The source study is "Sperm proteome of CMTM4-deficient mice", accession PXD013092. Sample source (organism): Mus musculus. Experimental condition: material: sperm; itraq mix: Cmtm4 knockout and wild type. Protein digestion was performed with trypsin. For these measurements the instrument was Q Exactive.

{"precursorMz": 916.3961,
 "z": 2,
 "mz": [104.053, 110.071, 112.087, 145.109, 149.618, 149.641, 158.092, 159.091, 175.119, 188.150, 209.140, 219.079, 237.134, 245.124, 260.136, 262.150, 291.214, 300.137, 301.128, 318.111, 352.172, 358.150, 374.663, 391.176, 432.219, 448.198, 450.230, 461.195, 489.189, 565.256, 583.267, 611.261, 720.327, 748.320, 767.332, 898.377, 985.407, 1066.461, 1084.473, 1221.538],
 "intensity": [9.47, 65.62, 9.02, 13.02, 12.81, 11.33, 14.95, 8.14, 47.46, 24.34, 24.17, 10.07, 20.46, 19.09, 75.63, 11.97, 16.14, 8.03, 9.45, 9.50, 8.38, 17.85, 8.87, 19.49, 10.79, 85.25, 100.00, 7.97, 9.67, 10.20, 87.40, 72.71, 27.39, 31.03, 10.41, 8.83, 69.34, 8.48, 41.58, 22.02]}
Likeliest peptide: (itraq4)-DMGYHVSMMADSTSR
Confidence: 99%
Formula: C71[13C]3H118N21[15N]O26S3
Matched intensity: 90%
Backbone bonds with an ion: 12 of 14
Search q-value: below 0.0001
From protein: V-type proton ATPase catalytic subunit A (Atp6v1a, P50516)
Species: Mus musculus
Ion assignments: immonium M at 104.053 | immonium H at 110.071 | immonium R-17 at 112.087 | cleaved tag at 145.109 | y(1)-17 at 158.092 | y(1) at 175.119 | int. HV-28 at 209.140 | int. SM at 219.079 | int. HV at 237.134 | y(2)-17 at 245.124 | b(1) at 260.136 | y(2) at 262.150 | int. YH at 301.128 | int. MAD at 318.111 | int. GYH at 358.150 | b(2) at 391.176 | y(4)-18 at 432.219 | b(3) at 448.198 | y(4) at 450.230 | int. MGYH at 489.189 | y(5) at 565.256 | a(4) at 583.267 | b(4) at 611.261 | a(5) at 720.327 | b(5) at 748.320 | y(7) at 767.332 | y(8) at 898.377 | y(9) at 985.407 | y(10)-18 at 1066.461 | y(10) at 1084.473 | y(11) at 1221.538